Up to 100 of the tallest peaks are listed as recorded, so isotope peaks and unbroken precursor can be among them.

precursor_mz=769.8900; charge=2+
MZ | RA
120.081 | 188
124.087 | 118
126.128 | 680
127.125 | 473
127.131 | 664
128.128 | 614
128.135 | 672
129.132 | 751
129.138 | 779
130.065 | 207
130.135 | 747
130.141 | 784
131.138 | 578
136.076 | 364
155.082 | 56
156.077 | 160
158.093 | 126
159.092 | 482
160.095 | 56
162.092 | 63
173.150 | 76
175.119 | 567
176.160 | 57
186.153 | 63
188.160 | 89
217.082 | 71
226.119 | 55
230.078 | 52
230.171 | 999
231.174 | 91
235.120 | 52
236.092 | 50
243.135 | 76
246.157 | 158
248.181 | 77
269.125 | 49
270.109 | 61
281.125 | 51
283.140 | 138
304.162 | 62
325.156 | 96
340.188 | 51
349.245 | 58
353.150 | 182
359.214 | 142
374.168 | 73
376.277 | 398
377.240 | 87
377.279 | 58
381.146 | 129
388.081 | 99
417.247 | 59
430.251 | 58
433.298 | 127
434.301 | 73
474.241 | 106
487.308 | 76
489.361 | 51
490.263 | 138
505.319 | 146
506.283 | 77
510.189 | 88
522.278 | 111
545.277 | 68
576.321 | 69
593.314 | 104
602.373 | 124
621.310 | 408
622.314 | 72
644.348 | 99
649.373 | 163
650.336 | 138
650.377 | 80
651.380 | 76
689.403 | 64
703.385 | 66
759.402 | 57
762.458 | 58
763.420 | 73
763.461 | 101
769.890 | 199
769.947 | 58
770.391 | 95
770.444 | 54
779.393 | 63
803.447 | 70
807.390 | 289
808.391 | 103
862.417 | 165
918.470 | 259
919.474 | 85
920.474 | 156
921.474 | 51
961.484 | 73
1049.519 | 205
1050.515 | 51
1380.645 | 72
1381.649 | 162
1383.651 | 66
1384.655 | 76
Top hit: (+229.16)-FEDWLEVSER, 99%
Modified residues: a TMT 6/10/11-plex tag on the N-terminus
Calculated monoisotopic mass: 1537.7616 Da
Protein: Nesprin-1 (Syne1, Q6ZWR6)
Position in protein: 8014-8023
Protein's organism: Mus musculus
Order not shown by the fragments: V7-S8
Interpreted peaks:
120.081,imm F
126.128,tag reporter
127.125,tag reporter
127.131,tag reporter
128.128,tag reporter
128.135,tag reporter
129.132,tag reporter
129.138,tag reporter
130.135,tag reporter
130.141,tag reporter
131.138,tag reporter
158.093,y1-NH3
159.092,imm W
160.095,imm W 13C
175.119,y1
230.171,tag ion
231.174,tag ion 13C
304.162,y2
349.245,a1
374.168,y3-NH3
377.240,b1
490.263,y4
506.283,b2
593.314,a3
621.310,b3
622.314,b3 13C
769.890,precursor++
770.391,precursor++ 13C
779.393,a4
807.390,b4
808.391,b4 13C
918.470,y7
919.474,y7 13C
920.474,b5
921.474,b5 13C
1049.519,b6
1050.515,b6 13C
Likely interfering peptide: (+229.16)-EYQLNDSAAYYLNDLER (3+), giving y3 417.247, b2 522.278, b3 650.336, y6 759.402, b4 763.420, b10 1384.655

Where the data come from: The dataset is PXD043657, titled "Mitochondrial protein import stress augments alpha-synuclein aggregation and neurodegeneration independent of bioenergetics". In terms of species, the sample is from Mus musculus. Mouse model of Parkinson disease expressing A53T alpha-synuclein was compared with the same model carrying a mild mitochondrial protein import clogger (Ant1 mutant). Detergent-insoluble fractions of spinal cord were analysed by TMT proteomics to find co-aggregating mitochondrial proteins. Sample details: material: spinal cord, Triton X-100 insoluble fraction; extract: 0.5% Triton X-100 insoluble fraction. Proteolytic enzyme: trypsin. Source instrument: Orbitrap Fusion Lumos.